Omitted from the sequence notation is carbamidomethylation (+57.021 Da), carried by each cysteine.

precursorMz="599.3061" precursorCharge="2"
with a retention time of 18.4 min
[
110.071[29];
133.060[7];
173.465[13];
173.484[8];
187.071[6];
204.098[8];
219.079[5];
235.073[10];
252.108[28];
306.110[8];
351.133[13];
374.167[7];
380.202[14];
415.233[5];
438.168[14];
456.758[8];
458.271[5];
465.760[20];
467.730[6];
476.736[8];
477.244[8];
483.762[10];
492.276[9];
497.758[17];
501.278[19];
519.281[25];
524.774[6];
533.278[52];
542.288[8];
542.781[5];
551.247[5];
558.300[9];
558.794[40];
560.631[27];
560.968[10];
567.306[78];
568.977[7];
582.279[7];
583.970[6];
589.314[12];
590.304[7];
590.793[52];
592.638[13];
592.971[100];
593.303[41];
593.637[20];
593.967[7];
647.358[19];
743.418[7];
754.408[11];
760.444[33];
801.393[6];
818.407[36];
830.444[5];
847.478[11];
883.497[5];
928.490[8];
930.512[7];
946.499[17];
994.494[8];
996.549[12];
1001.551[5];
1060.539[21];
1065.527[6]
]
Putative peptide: HNKPGLLSM[Oxidation]AN
Confidence in the match: 99%
PTMs: oxidation on M9
Formula: C50H84N16O16S
Mass error: +0.4 ppm
Share of listed intensity explained: 54%
Bonds covered: 8 of 10
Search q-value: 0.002
Protein's organism: Schizosaccharomyces japonicus
Observed mass: 1196.598 Da
Order not shown by the fragments: P4-L6
Assigned peaks:
110.07,H immonium
133.06,y1
187.07,y2-NH3
204.10,y2
219.08,int. M[Oxidation]A
235.07,int. SM[Oxidation]
252.11,b2
306.11,int. SM[Oxidation]A
351.13,y3
374.17,y4-CH4SO
380.20,b3
415.23,b8-H2O(2+)
438.17,y4
497.76,b9(2+)
533.28,b10(2+)
551.25,y5
567.31,p-CH4SO(2+)
590.30,p-H2O(2+)
590.79,p-NH3(2+)
647.36,b6
743.42,b7-NH3
754.41,y8-CH4SO
760.44,b7
818.41,y8
830.44,b8-NH3
847.48,b8
928.49,y9-H2O
930.51,b9-CH4SO
946.50,y9
996.55,y10-CH4SO
1001.55,b10-CH4SO
1060.54,y10

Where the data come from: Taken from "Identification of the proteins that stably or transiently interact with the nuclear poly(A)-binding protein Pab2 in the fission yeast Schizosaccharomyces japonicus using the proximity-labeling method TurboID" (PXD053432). Organism: Schizosaccharomyces japonicus. Cells lysed in RIPA buffer; biotinylated proteins captured on streptavidin beads, trypsin-digested, desalted on SOLAµ plates; label-free nanoLC-MS/MS (Easy-nLC 1200, 60-min C18 gradient) on Orbitrap Fusion; MaxQuant search. Experimental condition: material: vegetative cells; genotype: Pab2-TurboID fusion; treatment: bait: Pab2-TurboID proximity labeling; extract: streptavidin enrichment of biotinylated proteins. The digesting enzyme was trypsin. Note that the data were acquired on Orbitrap Fusion with HCD fragmentation.